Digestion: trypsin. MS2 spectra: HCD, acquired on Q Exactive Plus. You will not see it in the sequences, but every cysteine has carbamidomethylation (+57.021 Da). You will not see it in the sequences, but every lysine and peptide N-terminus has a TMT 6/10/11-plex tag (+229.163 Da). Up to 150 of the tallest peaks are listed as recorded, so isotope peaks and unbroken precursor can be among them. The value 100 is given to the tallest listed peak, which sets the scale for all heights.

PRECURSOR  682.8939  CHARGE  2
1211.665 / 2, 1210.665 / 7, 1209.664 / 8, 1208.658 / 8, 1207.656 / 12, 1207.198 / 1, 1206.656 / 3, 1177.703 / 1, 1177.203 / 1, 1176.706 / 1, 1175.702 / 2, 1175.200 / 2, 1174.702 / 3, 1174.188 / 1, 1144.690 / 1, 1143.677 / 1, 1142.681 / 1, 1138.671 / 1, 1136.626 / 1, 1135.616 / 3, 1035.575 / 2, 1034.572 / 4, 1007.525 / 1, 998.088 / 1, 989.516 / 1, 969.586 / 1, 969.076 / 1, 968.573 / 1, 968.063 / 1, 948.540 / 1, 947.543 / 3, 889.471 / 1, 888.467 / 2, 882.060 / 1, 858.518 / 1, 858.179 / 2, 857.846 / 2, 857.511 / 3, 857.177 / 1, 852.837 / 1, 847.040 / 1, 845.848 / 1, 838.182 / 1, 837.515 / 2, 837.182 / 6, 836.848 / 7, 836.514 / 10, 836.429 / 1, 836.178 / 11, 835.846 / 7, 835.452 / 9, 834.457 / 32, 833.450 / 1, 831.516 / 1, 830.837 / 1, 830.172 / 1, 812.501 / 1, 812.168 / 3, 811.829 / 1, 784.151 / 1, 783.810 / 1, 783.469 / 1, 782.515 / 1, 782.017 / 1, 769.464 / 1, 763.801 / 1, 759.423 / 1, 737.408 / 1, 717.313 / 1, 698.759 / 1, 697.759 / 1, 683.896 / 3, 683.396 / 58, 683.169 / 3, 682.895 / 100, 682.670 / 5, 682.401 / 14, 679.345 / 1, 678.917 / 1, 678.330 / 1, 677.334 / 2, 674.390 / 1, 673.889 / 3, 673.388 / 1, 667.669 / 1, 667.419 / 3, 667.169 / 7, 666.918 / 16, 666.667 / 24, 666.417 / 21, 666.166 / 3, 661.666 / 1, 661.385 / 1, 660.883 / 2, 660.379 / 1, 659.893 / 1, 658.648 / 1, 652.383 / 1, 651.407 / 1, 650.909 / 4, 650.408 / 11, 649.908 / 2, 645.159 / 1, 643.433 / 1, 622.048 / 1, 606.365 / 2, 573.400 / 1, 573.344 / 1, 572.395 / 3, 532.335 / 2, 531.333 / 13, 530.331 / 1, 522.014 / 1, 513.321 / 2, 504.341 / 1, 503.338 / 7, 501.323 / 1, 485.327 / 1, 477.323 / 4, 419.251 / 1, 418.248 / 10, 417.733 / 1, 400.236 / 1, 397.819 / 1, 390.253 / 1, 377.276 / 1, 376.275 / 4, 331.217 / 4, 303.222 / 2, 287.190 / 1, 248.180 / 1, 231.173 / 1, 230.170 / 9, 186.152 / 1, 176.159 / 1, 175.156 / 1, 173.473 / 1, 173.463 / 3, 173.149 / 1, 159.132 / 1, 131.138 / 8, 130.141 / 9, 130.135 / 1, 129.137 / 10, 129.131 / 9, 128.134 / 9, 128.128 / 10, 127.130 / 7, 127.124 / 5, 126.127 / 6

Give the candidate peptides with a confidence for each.
TSIPMETK (0.99)

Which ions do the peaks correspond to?
126.127 reporter, 127.124 reporter, 127.130 reporter, 128.128 reporter, 128.134 reporter, 129.131 reporter, 129.137 reporter, 130.135 reporter, 130.141 reporter, 131.138 reporter, 230.170 cleaved tag, 231.173 cleaved tag iso1, 303.222 a1, 331.217 b1, 376.275 y1, 377.276 y1 iso1, 390.253 a2, 400.236 b2-H2O, 417.733 y5++, 418.248 b2, 419.251 b2 iso1, 477.323 y2, 503.338 a3, 504.341 a3 iso1, 513.321 b3-H2O, 531.333 b3, 532.335 b3 iso1, 606.365 y3, 673.889 precursor-H2O++, 674.390 precursor-H2O++ iso1, 682.895 precursor++, 683.396 precursor++ iso1, 683.896 precursor++ iso2, 737.408 y4, 759.423 b5, 834.457 y5, 888.467 b6, 889.471 b6 iso1, 947.543 y6, 948.540 y6 iso1, 989.516 b7, 1034.572 y7, 1035.575 y7 iso1

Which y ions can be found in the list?
y1, y2, y3, y4, y5, y6 and y7.

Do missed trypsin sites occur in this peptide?
None were missed.

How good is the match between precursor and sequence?
The calculated m/z comes out at 682.8966, for an error of -4.0 ppm.